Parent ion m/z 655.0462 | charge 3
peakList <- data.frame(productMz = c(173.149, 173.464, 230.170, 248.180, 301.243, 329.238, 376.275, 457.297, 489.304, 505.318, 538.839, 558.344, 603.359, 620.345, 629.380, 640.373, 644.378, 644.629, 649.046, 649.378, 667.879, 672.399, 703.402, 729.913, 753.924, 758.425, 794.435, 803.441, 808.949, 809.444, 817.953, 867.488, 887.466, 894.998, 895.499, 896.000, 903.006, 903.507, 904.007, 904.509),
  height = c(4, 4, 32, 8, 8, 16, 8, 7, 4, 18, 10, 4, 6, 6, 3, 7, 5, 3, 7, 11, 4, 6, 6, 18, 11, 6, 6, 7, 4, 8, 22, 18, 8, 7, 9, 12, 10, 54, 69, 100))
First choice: (tmt)-VQTAEEVK(tmt)DEK(tmt)
Estimated confidence: 0.99
Mods: a TMT 6/10/11-plex tag on the N-terminus, a TMT 6/10/11-plex tag on K8 and a TMT 6/10/11-plex tag on K11
Species: Chaetomium thermophilum
Order not shown by the fragments: none
Assigned peaks:
230.170	cleaved tag
817.953	y10^2+
729.913	b9^2+
505.318	y2
329.238	b1
753.924	y9^2+
649.378	precursor-NH3^3+
538.839	y5^2+
809.444	y10-NH3^2+
376.275	y1
887.466	b6
301.243	a1
649.046	precursor-H2O^3+
457.297	b2
603.359	y6^2+
703.402	y8^2+
794.435	b10^2+
620.345	y3
672.399	b8^2+
758.425	b5
667.879	y7^2+
489.304	y4^2+
558.344	b3
808.949	y10-H2O^2+
629.380	b4

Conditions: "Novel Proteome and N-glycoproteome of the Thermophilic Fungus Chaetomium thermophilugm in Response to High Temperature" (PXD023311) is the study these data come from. Sample from Thermochaetoides thermophila. Recorded for this sample: strain: CGMCC 3.17990; material: mycelium; medium: CCM medium; time: 3 days growth; temperature: 30, 50 and 55 °C mixed in one TMT set; fraction: 6. The proteins had been digested by trypsin. Peptides were fragmented with HCD and the spectra were recorded on Q Exactive Plus.